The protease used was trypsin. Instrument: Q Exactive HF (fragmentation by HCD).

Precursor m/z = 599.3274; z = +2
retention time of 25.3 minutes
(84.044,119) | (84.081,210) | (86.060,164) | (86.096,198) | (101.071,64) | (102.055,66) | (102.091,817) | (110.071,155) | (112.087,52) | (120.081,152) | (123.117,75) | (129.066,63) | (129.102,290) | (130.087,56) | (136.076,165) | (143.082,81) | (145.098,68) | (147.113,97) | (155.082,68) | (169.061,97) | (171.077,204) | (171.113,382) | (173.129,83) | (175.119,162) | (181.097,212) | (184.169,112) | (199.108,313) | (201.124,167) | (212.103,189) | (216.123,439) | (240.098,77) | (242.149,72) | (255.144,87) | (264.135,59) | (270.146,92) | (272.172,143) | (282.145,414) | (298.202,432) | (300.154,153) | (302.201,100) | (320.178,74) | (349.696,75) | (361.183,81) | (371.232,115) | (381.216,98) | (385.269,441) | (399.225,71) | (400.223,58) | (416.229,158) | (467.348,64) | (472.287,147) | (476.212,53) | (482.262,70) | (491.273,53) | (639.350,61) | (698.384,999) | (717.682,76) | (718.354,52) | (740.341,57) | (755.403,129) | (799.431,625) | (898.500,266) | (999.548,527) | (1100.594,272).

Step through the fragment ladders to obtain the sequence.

Neutral precursor mass: 1196.640 Da, from m/z 599.3274 at charge 2+.

Take water plus a proton (19.018) as the start and read the y series from the C-terminus:
y1 175.119: +156.101 = R
y2 272.172: +97.053 = P
y4 472.287: +200.115 = a gap consistent with L/I + S, or T + V
y6 698.384: +226.097 = a gap consistent with E + P
y7 799.431: +101.047 = T
y8 898.500: +99.069 = V
y9 999.548: +101.048 = T
y10 1100.594: +101.046 = T
Going from the last y ion to the whole peptide (MH+): 97.05 = P

Here is the b series, read from the N-terminus and starting from a proton (1.007):
b2 199.108: +198.101 = a gap consistent with P + T
b3 300.154: +101.046 = T
b4 399.225: +99.071 = V

Result: PTTVT[gap 226.097][gap 200.115]PR, incomplete where a mass is shown.

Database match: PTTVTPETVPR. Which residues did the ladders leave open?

226.097 = PE (calculated 226.095)
200.115 = TV (calculated 200.116)
The peptide's calculated mass is 1196.640 Da.

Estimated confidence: 99%
Assignments: imm(E-H2O) at 84.044, imm(E) at 102.055, imm(R-NH3) at 112.087, a2 at 171.113, TV-CO internal at 173.129, y1 at 175.119, b2-H2O at 181.097, b2 at 199.108, TV internal at 201.124, y2-NH3 at 255.144, y2 at 272.172, b3-H2O at 282.145, b3 at 300.154, y6^2 at 349.696, a4 at 371.232, b4-H2O at 381.216, b4 at 399.225, y7^2 at 400.223, y4 at 472.287, b5-H2O at 482.262, y9-H2O^2 at 491.273, y6 at 698.384, y7 at 799.431, y8 at 898.500, y9 at 999.548, y10 at 1100.594